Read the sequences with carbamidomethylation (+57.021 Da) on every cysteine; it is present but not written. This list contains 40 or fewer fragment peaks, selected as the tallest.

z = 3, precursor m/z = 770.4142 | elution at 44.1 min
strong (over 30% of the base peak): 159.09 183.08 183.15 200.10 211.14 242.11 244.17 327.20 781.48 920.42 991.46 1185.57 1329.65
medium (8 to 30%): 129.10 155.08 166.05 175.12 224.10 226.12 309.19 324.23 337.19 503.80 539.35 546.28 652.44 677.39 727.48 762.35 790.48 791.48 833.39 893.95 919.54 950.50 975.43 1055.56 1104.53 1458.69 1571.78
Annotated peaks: [(175.12, "y1"), (183.08, "b2-NH3"), (183.15, "internal-PI-CO"), (200.10, "b2"), (211.14, "internal-PI"), (226.12, "internal-QP"), (324.23, "internal-PIL"), (539.35, "internal-PILSK"), (546.28, "y4"), (652.44, "internal-PILSKL"), (762.35, "y6"), (833.39, "y7"), (893.95, "y16++"), (920.42, "y8"), (950.50, "y17++"), (991.46, "y9"), (1055.56, "y19++"), (1104.53, "y10"), (1329.65, "y12"), (1458.69, "y13"), (1571.78, "y14")]
Top candidate: AQPILSKLEPQIASASEYAHR
Match confidence: 99%
Mods: none; Chemical formula: C102H165N29O32; Calculated monoisotopic mass: 2308.2175 Da; Bond coverage: 13 of 20; Taxon: Homo sapiens

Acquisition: The sample comes from Homo sapiens. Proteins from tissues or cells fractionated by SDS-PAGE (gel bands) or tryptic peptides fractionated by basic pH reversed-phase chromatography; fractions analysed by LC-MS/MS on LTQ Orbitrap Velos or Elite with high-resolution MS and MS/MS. Sample conditions: clinical group: histologically normal; time: fetal; material: testis; extract: basic reversed-phase peptide fractionation; method: basic reversed-phase fractionation, LTQ Orbitrap Elite; fraction: 29. MS/MS fragmentation: HCD.